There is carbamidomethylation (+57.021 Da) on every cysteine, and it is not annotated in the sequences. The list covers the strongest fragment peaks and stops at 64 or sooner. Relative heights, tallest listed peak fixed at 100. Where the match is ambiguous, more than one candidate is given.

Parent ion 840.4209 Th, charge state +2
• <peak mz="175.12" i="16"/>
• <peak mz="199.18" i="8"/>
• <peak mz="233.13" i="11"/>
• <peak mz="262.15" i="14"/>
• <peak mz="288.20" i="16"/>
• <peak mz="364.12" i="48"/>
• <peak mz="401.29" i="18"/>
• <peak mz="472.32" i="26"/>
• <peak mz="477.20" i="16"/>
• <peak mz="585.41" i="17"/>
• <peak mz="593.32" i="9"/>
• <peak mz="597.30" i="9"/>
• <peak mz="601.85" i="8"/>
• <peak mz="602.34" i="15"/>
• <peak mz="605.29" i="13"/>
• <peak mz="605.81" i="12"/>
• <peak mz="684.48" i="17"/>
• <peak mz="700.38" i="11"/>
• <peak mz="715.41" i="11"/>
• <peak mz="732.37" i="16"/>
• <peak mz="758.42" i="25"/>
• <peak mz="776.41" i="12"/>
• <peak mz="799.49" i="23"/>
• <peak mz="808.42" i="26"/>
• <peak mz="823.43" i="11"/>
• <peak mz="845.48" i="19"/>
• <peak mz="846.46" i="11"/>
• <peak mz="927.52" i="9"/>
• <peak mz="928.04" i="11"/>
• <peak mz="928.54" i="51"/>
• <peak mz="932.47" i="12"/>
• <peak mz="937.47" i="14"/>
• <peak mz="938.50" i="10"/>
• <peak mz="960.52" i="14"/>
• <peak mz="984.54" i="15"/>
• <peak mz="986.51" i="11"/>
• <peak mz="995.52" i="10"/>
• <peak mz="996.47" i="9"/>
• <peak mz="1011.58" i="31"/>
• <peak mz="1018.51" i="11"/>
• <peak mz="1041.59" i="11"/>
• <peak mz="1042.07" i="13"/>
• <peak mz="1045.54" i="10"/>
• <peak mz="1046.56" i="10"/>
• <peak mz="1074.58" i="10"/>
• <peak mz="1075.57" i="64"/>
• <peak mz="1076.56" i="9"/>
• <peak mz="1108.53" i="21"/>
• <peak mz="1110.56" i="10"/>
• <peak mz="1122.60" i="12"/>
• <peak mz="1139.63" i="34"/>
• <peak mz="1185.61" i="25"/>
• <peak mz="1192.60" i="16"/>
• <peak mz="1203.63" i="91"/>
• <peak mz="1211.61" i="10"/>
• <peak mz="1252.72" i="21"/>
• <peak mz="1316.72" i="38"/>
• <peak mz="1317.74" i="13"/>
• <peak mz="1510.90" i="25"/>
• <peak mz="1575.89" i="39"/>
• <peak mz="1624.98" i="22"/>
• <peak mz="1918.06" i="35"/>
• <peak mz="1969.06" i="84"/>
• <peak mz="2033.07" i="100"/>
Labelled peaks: 175.12 -> y1+ +R, 288.20 -> y2+ +I, 401.29 -> y3+ +L, 472.32 -> y4+ +A, 585.41 -> y5+ +L, 684.48 -> y6+ +V, 799.49 -> y7+ +D, 928.54 -> y8+ +E, 1075.57 -> y9+ +M(ox), 1203.63 -> y10+ +Q, 1316.72 -> y11+ +I, 732.37 -> y12++ +M(ox), 364.12 -> b3+ +SEM(ox), 477.20 -> b4+ +I, 1011.58 -> y9-CH4SO+, 1185.61 -> y10-H2O+, 593.32 -> y10-H2O++, 1252.72 -> y11-CH4SO+, 700.38 -> y12-CH4SO++, 808.42 -> parent-CH4SO++
Best match: SEM(ox)IQM(ox)EDVLALIR - 0.99
Matched intensity: 42%
Cleavages seen: 12 of 13
Source protein: E3 ubiquitin-protein ligase Bre1 (Bre1, Q9VRP9)
Location: 452-465
Protein's organism: Drosophila melanogaster
Measured neutral mass: 1678.827 Da
Stretches of unproven order: S1-E2

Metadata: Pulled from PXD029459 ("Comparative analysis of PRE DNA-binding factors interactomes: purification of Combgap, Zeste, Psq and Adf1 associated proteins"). Source species: Drosophila melanogaster. Sample details: strain: S2 cells; material: nuclear extract; extract: immunoprecipitation eluate. Cleavage enzyme: trypsin. Data were collected on Orbitrap Fusion Lumos.